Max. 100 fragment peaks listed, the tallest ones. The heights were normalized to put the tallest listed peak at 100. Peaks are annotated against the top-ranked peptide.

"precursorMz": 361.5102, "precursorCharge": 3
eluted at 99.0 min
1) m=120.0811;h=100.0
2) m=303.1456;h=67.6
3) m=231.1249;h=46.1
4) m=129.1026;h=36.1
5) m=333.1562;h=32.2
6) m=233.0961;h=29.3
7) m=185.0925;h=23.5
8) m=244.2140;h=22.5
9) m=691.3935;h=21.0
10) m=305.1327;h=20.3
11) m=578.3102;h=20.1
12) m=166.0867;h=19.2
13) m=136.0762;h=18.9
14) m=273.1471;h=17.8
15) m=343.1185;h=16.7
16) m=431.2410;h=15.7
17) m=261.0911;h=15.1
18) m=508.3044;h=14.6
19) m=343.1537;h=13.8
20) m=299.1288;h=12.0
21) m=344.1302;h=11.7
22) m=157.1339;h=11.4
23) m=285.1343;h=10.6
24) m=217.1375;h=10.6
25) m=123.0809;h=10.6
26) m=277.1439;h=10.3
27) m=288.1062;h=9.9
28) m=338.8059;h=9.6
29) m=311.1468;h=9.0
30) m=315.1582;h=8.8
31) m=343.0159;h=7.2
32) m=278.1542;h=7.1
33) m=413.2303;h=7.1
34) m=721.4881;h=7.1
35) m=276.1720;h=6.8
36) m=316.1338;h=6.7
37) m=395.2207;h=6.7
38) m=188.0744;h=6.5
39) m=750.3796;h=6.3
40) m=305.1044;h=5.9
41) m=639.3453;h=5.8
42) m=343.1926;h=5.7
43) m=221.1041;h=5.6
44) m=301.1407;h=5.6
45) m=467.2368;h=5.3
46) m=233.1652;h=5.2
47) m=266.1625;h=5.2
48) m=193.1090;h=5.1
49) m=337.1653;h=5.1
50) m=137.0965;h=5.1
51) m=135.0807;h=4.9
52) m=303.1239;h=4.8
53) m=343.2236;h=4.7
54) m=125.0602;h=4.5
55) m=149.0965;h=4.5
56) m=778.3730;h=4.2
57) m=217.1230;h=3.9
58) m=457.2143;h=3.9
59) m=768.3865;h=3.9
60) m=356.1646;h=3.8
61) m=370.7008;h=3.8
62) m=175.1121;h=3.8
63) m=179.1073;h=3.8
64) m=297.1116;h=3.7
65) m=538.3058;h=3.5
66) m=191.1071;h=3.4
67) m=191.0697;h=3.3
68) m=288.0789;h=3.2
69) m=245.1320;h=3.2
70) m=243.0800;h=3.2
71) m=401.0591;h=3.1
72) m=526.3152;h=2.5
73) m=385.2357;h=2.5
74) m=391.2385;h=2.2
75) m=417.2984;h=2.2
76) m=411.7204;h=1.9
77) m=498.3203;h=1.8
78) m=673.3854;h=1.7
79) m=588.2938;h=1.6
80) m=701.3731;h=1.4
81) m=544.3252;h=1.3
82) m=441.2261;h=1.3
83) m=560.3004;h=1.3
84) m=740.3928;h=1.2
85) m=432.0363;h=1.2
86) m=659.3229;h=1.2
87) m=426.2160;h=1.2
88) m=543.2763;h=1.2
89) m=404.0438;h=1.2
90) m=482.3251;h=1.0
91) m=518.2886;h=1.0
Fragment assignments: y1 (166.0867) | y2 (303.1456) | y3 (431.2410) | y4 (578.3102) | y5 (691.3935) | y6^2 (411.7204) | b2 (261.0911) | y2-18 (285.1343) | y3-18 (413.2303) | y4-18 (560.3004) | y7-18^2 (467.2368) | b2-18 (243.0800) | a2 (233.0961) | internal LFKH (526.3152) | immonium F (120.0811)
Matches:
- MEMLFKHF [99%]
PTMs: none
Chemical formula: C51H75N11O11S2
Monoisotopic mass: 1081.5089 Da
Source protein: Protein transport protein Sec24C (SEC24C, P53992)
Precursor neutral mass: 1081.509 Da

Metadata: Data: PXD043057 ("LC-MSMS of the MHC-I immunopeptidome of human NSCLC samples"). Sample species: Homo sapiens. Experimental condition: material: lung tumor tissue; clinical group: non-small cell lung carcinoma; extract: MHC class I immunoprecipitation (W6/32), eluted peptides. Proteolytic digestion was not part of the sample preparation. Instrument for these spectra: orbitrap.